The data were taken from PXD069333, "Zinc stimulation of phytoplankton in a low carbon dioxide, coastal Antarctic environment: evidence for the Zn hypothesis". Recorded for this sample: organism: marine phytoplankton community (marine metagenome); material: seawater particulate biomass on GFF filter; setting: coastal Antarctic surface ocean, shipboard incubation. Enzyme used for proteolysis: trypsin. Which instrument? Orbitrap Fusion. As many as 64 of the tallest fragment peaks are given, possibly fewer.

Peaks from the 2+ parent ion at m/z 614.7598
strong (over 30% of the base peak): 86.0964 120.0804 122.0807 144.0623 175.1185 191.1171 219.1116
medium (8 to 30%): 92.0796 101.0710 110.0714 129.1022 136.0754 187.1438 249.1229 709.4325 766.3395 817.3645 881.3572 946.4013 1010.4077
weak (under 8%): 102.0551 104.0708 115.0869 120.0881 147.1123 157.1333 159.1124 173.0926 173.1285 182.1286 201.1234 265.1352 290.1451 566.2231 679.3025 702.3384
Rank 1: AFEDSLM[Oxidation]EDR (confidence 0.99)
Chemical formula: C50H77N13O21S
Calculated mass: 1227.5078 Da
Error: -2.2 ppm
Backbone bonds with an ion: 7 of 9
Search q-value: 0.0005
Fragment matches:
ion	m/z
imm. F	120.0804
a2	191.1171
imm. L/I	86.0964
b2	219.1116
y1	175.1185
y7	881.3572
y8	1010.4077
y7-CH4SO	817.3645
y6	766.3395
y6-CH4SO	702.3384
imm. E	102.0551
y2	290.1451
y4	566.2231
int(SL)	201.1234
y5	679.3025
int(SL-CO)	173.1285